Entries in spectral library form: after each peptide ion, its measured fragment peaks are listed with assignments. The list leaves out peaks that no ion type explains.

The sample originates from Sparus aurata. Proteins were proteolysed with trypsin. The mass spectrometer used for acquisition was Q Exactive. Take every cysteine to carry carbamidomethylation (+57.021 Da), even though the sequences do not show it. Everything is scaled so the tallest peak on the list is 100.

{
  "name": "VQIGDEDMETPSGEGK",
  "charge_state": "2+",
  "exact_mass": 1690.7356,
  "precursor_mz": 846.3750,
  "msms": [
  {"moz": 129.102, "rel_int": 9, "assignment": "y1-H2O"},
  {"moz": 130.085, "rel_int": 4, "assignment": "y1-NH3"},
  {"moz": 147.112, "rel_int": 4, "assignment": "y1"},
  {"moz": 200.138, "rel_int": 6, "assignment": "a2"},
  {"moz": 204.133, "rel_int": 10, "assignment": "y2"},
  {"moz": 211.106, "rel_int": 22, "assignment": "b2-NH3"},
  {"moz": 228.133, "rel_int": 100, "assignment": "b2"},
  {"moz": 286.138, "rel_int": 5, "assignment": "int IGD"},
  {"moz": 341.216, "rel_int": 7, "assignment": "b3"},
  {"moz": 371.153, "rel_int": 7, "assignment": "int PSGE"},
  {"moz": 390.196, "rel_int": 7, "assignment": "y4"},
  {"moz": 477.228, "rel_int": 4, "assignment": "y5"},
  {"moz": 556.270, "rel_int": 6, "assignment": "y6-H2O"},
  {"moz": 574.280, "rel_int": 73, "assignment": "y6"},
  {"moz": 675.327, "rel_int": 25, "assignment": "y7"},
  {"moz": 786.361, "rel_int": 4, "assignment": "y8-H2O"},
  {"moz": 787.833, "rel_int": 5, "assignment": "y15-H2O++"},
  {"moz": 804.368, "rel_int": 13, "assignment": "y8"},
  {"moz": 935.410, "rel_int": 13, "assignment": "y9"},
  {"moz": 1050.435, "rel_int": 15, "assignment": "y10"},
  {"moz": 1179.478, "rel_int": 10, "assignment": "y11"},
  {"moz": 1294.505, "rel_int": 6, "assignment": "y12"},
  {"moz": 1333.510, "rel_int": 5, "assignment": "y13-H2O"},
  {"moz": 1351.525, "rel_int": 39, "assignment": "y13"},
  {"moz": 1464.606, "rel_int": 30, "assignment": "y14"}
]
}
Posterior probability: 99%

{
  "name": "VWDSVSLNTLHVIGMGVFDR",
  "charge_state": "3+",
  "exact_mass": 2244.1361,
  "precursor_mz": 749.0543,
  "msms": [
  {"moz": 157.096, "rel_int": 12, "assignment": "int GV"},
  {"moz": 159.091, "rel_int": 68, "assignment": "imm(W)"},
  {"moz": 171.111, "rel_int": 10, "assignment": "int IG"},
  {"moz": 173.127, "rel_int": 14, "assignment": "int SL-CO"},
  {"moz": 175.118, "rel_int": 57, "assignment": "y1"},
  {"moz": 187.106, "rel_int": 11, "assignment": "int SV"},
  {"moz": 201.122, "rel_int": 19, "assignment": "int SL"},
  {"moz": 215.138, "rel_int": 15, "assignment": "int TL"},
  {"moz": 216.096, "rel_int": 14, "assignment": "int NT"},
  {"moz": 228.133, "rel_int": 21, "assignment": "int LN"},
  {"moz": 246.089, "rel_int": 10, "assignment": "int GMG"},
  {"moz": 258.158, "rel_int": 67, "assignment": "a2"},
  {"moz": 286.153, "rel_int": 51, "assignment": "b2"},
  {"moz": 302.111, "rel_int": 25, "assignment": "int WD"},
  {"moz": 401.179, "rel_int": 17, "assignment": "b3"},
  {"moz": 470.200, "rel_int": 12, "assignment": "b4-H2O"},
  {"moz": 565.788, "rel_int": 15, "assignment": "y10++"},
  {"moz": 593.300, "rel_int": 19, "assignment": "y5"},
  {"moz": 724.340, "rel_int": 10, "assignment": "y6"},
  {"moz": 781.360, "rel_int": 73, "assignment": "y7"},
  {"moz": 786.417, "rel_int": 13, "assignment": "y14++"},
  {"moz": 829.932, "rel_int": 46, "assignment": "y15++"},
  {"moz": 879.462, "rel_int": 13, "assignment": "y16++"},
  {"moz": 894.445, "rel_int": 100, "assignment": "y8"},
  {"moz": 922.981, "rel_int": 26, "assignment": "y17++"},
  {"moz": 971.490, "rel_int": 10, "assignment": "y18-H2O++"},
  {"moz": 971.986, "rel_int": 19, "assignment": "y18-NH3++"},
  {"moz": 980.495, "rel_int": 65, "assignment": "y18++"},
  {"moz": 993.513, "rel_int": 62, "assignment": "y9"},
  {"moz": 1130.570, "rel_int": 86, "assignment": "y10"},
  {"moz": 1243.658, "rel_int": 22, "assignment": "y11"},
  {"moz": 1344.702, "rel_int": 14, "assignment": "y12"},
  {"moz": 1458.739, "rel_int": 18, "assignment": "y13"}
]
}
Posterior probability: 99%

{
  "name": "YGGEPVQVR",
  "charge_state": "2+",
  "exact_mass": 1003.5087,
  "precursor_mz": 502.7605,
  "msms": [
  {"moz": 70.066, "rel_int": 34, "assignment": "imm(P)"},
  {"moz": 72.081, "rel_int": 65, "assignment": "imm(V)"},
  {"moz": 84.045, "rel_int": 12, "assignment": "imm(E-H2O)"},
  {"moz": 101.071, "rel_int": 15, "assignment": "imm(Q)"},
  {"moz": 102.055, "rel_int": 11, "assignment": "imm(E)"},
  {"moz": 136.075, "rel_int": 100, "assignment": "imm(Y)"},
  {"moz": 175.118, "rel_int": 23, "assignment": "y1"},
  {"moz": 193.096, "rel_int": 7, "assignment": "a2"},
  {"moz": 221.091, "rel_int": 20, "assignment": "b2"},
  {"moz": 244.092, "rel_int": 12, "assignment": "int GGE"},
  {"moz": 278.112, "rel_int": 18, "assignment": "b3"},
  {"moz": 299.686, "rel_int": 10, "assignment": "y5++"},
  {"moz": 325.185, "rel_int": 4, "assignment": "int PVQ"},
  {"moz": 402.244, "rel_int": 6, "assignment": "y3"},
  {"moz": 598.364, "rel_int": 50, "assignment": "y5"},
  {"moz": 784.427, "rel_int": 10, "assignment": "y7"},
  {"moz": 841.449, "rel_int": 15, "assignment": "y8"}
]
}
Posterior probability: 99%